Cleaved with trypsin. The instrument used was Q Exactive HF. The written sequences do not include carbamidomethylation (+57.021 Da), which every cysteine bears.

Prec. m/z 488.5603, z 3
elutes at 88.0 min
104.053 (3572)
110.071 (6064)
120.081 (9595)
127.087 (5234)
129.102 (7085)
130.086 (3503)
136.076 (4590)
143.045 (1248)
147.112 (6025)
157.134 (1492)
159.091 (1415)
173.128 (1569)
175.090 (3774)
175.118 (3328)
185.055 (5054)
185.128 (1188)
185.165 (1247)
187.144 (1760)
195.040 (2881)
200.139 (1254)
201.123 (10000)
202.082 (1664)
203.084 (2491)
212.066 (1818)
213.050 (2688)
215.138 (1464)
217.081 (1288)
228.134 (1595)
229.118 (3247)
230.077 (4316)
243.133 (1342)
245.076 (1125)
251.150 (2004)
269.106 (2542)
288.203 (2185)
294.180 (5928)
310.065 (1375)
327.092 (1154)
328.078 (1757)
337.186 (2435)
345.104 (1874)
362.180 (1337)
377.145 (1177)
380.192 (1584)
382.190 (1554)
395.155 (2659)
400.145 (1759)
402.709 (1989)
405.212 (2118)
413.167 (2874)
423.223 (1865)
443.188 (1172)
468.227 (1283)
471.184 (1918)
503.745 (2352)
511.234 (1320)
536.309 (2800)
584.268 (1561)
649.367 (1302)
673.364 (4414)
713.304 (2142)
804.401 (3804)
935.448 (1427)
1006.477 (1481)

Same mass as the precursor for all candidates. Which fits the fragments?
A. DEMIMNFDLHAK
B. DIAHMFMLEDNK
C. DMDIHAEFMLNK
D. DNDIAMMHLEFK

DNDIAMMHLEFK, choice D. Looking at matched b and y ions, we get 2 for A, 2 for B, 1 for C and 14 for D.

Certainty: 0.99
Peaks accounted for:
m/z 104.053: Imm-M
m/z 110.071: Imm-H
m/z 120.081: Imm-F
m/z 129.102: y1-18
m/z 130.086: y1-17
m/z 147.112: y1
m/z 157.134: internal IA-28
m/z 175.090: internal AM-28
m/z 185.128: internal IA
m/z 201.123: internal DI-28
m/z 202.082: a2
m/z 203.084: internal AM
m/z 212.066: b2-18
m/z 213.050: b2-17
m/z 215.138: internal LE-28
m/z 229.118: internal DI
m/z 230.077: b2
m/z 243.133: internal LE
m/z 251.150: internal HL
m/z 269.106: internal MH
m/z 294.180: y2
m/z 327.092: b3-18
m/z 328.078: b3-17
m/z 337.186: y5^2
m/z 345.104: b3
m/z 362.180: internal HLE-18
m/z 380.192: internal HLE
m/z 382.190: internal MHL
m/z 400.145: internal MMH
m/z 402.709: y6^2
m/z 405.212: y3-18
m/z 423.223: y3
m/z 468.227: y7^2
m/z 471.184: internal AMMH
m/z 503.745: y8^2
m/z 511.234: internal MHLE
m/z 536.309: y4
m/z 673.364: y5
m/z 804.401: y6
m/z 935.448: y7
m/z 1006.477: y8